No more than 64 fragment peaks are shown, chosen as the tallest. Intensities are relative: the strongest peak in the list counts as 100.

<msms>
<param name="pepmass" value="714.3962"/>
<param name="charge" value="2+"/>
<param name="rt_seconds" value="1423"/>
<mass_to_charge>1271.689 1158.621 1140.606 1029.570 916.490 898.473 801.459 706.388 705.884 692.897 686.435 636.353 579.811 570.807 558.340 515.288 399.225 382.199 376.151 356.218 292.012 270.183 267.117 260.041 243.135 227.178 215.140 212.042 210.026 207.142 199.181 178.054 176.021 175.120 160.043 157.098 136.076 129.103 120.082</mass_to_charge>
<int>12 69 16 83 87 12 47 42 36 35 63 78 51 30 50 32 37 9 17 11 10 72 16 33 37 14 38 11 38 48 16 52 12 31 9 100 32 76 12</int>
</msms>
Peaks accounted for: 175.120 -> y1, 558.340 -> y5, 686.435 -> y6, 801.459 -> y7, 916.490 -> y8, 1029.570 -> y9, 515.288 -> y9^2, 1158.621 -> y10, 579.811 -> y10^2, 1271.689 -> y11, 636.353 -> y11^2, 157.098 -> b1, 270.183 -> b2, 399.225 -> b3, 898.473 -> y8-H2O, 1140.606 -> y10-H2O, 570.807 -> y10-H2O^2, 129.103 -> a1, 705.884 -> parent-NH3^2, 215.140 -> internal IE-CO, 243.135 -> internal IE, 356.218 -> internal IEL, 706.388 -> parent-NH3^2 iso1
Peptide: (carb)-IIELDDKGQVVR
Assignment confidence: high, 90%
PTMs: carbamylation on the N-terminus | Calculated mass: 1426.7780 Da | Error: -0.1 ppm | Intensity explained: 75% | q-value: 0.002 | From protein: Gamma-butyrobetaine dioxygenase (BBOX1, O75936) | Observed mass: 1426.778 Da | Stretches of unproven order: G8-V11

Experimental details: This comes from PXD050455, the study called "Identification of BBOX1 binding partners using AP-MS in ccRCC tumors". The material is from Homo sapiens. The sample: material: cell-derived xenograft tumor; extract: HA-agarose immunoprecipitate, tryptic digest. The protein sample was treated with trypsin for digestion. Note that the data were acquired on Q Exactive HF with HCD fragmentation.